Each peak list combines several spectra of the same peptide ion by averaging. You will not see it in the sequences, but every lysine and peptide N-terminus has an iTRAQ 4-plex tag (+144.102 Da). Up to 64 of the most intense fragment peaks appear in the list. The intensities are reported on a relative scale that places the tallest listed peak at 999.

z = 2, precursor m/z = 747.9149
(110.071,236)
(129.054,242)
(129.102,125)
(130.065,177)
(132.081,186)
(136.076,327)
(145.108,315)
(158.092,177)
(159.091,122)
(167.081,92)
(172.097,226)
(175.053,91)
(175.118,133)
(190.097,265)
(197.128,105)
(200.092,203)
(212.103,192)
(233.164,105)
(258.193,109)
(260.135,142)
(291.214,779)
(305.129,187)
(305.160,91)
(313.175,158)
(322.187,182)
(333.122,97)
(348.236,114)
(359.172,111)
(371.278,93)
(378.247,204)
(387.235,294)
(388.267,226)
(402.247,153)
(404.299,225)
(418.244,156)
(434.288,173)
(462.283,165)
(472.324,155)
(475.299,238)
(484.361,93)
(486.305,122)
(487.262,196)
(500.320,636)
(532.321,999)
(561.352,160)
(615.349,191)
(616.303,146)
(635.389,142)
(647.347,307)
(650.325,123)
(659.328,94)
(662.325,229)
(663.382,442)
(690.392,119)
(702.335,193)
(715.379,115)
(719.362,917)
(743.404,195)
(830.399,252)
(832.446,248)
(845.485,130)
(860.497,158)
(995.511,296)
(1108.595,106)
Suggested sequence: IELYIPNFWR
Probability correct: 0.98
Lower-ranked matches: none in contention
Elemental formula: C71[13C]3H107N16[15N]O16 | Monoisotopic mass: 1493.8153 Da | Bonds covered: 6 of 9 | From protein: MATH and LRR domain-containing protein PFE0570w (PFE0570w, Q8I3Z1) | Protein's organism: Plasmodium falciparum | Residues whose order the peaks leave open: P6-W9
Fragment assignments: 136.076: Y immonium; 145.108: intact tag; 158.092: y1-NH3+; 159.091: W immonium; 175.118: y1+; 258.193: b1+; 359.172: PNF internal; 387.235: b2+; 472.324: a3+; 500.320: b3+; 635.389: a4+; 663.382: b4+; 702.335: y5-NH3+; 719.362: y5+; 832.446: y6+; 995.511: y7+; 1108.595: y8+

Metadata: Biological source: Plasmodium falciparum. Fragmentation used: HCD.